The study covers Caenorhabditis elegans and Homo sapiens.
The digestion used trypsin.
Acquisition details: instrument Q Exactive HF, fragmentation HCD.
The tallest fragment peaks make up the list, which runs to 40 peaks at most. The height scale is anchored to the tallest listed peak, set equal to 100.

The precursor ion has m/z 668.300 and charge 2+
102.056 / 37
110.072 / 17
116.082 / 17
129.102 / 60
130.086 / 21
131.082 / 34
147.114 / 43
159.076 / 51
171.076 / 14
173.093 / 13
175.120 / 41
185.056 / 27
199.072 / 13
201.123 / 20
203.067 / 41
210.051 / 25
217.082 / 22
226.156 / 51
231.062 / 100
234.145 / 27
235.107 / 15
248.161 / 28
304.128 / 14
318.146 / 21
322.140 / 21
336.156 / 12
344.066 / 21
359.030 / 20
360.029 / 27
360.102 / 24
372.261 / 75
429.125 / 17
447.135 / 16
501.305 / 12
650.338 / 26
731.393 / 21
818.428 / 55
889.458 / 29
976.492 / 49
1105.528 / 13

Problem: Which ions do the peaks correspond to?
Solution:
* 102.056 = imm. E
* 129.102 = y(1)-H2O+
* 130.086 = y(1)-NH3+
* 131.082 = int(SA-CO)
* 147.114 = y(1)+
* 159.076 = int(SA)
* 199.072 = int(ES-H2O)
* 203.067 = a(2)+
* 217.082 = int(ES)
* 226.156 = int(PK)
* 231.062 = b(2)+
* 360.102 = b(3)+
* 372.261 = y(3)+
* 429.125 = b(4)-H2O+
* 447.135 = b(4)+
* 501.305 = y(4)+
* 731.393 = y(6)+
* 818.428 = y(7)+
* 889.458 = y(8)+
* 976.492 = y(9)+
* 1105.528 = y(10)+

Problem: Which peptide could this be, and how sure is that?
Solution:
* DDESASTEEPKK, probability 99%

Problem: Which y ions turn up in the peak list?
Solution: y1, y3, y4, y6, y7, y8, y9 and y10.

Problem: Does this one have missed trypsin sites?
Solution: The enzyme failed to cut after K11, giving a count of 1.

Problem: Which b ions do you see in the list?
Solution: b2, b3 and b4.